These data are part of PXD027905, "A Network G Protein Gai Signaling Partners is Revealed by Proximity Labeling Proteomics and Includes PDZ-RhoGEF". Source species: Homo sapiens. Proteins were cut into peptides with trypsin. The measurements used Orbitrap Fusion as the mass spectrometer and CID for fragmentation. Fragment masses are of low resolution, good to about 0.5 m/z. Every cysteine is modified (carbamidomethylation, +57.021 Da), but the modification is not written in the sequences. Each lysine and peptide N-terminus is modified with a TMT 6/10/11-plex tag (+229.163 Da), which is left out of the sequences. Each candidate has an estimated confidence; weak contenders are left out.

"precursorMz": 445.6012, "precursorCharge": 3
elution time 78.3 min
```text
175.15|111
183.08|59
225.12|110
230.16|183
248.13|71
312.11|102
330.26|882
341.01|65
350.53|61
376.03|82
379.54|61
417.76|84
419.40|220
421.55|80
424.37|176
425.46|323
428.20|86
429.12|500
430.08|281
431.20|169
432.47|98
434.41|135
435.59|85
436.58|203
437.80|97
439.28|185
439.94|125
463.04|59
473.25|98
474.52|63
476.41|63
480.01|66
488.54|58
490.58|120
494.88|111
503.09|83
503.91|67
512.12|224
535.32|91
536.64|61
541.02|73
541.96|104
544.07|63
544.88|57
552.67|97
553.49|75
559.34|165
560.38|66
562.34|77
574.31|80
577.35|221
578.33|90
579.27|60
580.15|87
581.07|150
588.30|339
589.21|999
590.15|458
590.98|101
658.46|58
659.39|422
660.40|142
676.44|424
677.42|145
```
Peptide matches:
  FVTVPLHHR	99%
Mods: only the fixed ones; Elemental formula: C60[13C]4H100N17[15N]O13; Theoretical neutral mass: 1333.7822 Da; Error: -0.3 ppm; Intensity explained: 32%; From protein: Discoidin domain-containing receptor 2 (DDR2, Q16832); Neutral mass: 1333.782 Da; Stretches of unproven order: L6-H7
Peak annotations: y1 175.15 | y2 312.11 | y4 562.34 | y5 659.39 | y5++ 330.26 | y8++ 480.01 | b2 476.41 | b3 577.35 | b4 676.44 | b8++ 581.07 | b3-H2O 559.34 | b4-H2O 658.46 | parent-H2O+++ 439.94 | b3-H2O isotope 560.38 | b3 isotope 578.33 | y5 isotope 660.40 | b4 isotope 677.42